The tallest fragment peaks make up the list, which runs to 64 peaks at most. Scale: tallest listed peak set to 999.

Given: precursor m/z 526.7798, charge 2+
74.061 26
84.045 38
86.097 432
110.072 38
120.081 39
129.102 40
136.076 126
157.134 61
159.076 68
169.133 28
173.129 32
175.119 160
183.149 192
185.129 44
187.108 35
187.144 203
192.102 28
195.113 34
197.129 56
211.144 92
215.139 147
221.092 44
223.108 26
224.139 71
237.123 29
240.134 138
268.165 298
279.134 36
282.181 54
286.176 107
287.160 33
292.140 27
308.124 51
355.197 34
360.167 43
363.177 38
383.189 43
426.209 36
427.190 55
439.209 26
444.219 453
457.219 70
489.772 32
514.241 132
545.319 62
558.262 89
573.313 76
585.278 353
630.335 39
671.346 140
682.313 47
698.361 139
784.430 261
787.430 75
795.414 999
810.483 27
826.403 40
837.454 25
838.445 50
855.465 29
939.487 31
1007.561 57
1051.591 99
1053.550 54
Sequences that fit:
* ASVPLAGPHGF (confidence 0.99)
Molecular formula: C49H73N13O13; Mass error: -0.0 ppm; Backbone bonds with an ion: 8 of 10; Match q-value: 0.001; Species: Candidatus Nitrosocaldus; Order taken from the database: A1-S2, G10-F11
Fragment annotation:
ion	m/z
L/I immonium	86.10
H immonium	110.07
F immonium	120.08
b2	159.08
y2	223.11
b3-18	240.13
internal PLA	282.18
internal GPH	292.14
b4	355.20
y3	360.17
internal AGPH	363.18
y4-18	439.21
y4	457.22
y5	514.24
internal PLAGPH	573.31
y6	585.28
y7	698.36
y8	795.41

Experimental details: Material from Candidatus Nitrosocaldus cavascurensis was analysed. The sample: material: cell membrane fraction; medium: freshwater medium with 1 mM ammonium chloride and 1 mM pyruvate; setting: bioreactor batch culture at 68 °C, pH 7.0; extract: n-dodecyl-beta-D-maltoside solubilized membrane proteins, blue-native PAGE gel bands. Cleaved with trypsin. Acquisition instrument: Q Exactive HF. Note that fragments of known charge are reported as if singly charged.